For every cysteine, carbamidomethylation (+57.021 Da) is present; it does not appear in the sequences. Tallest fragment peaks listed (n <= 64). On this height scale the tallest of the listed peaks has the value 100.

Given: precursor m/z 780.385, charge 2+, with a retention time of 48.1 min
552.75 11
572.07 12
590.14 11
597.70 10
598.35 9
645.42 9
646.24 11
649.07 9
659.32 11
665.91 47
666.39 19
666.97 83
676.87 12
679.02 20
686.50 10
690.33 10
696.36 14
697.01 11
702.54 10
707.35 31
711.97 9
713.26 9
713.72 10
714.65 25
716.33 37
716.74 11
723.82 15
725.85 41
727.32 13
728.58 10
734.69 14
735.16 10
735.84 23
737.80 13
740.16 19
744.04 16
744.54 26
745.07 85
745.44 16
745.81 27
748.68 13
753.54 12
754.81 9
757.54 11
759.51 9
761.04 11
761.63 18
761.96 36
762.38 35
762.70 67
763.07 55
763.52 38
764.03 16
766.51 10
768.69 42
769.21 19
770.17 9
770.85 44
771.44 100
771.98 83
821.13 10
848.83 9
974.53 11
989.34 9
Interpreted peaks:
686.50,y6
646.24,b6
727.32,b7-H2O
771.44,p-H2O^2
Proposed peptide: MPSNESVEIPMGLR
Match probability: 90%
Mods: none
Formula: C65H110N18O22S2
Share of listed intensity explained: 9%
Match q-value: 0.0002
Neutral mass: 1558.755 Da

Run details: The sample originates from Arabidopsis thaliana. Peptides were generated by digestion with trypsin. These are CID spectra acquired on Orbitrap Fusion. Fragment tolerance: 0.5 m/z.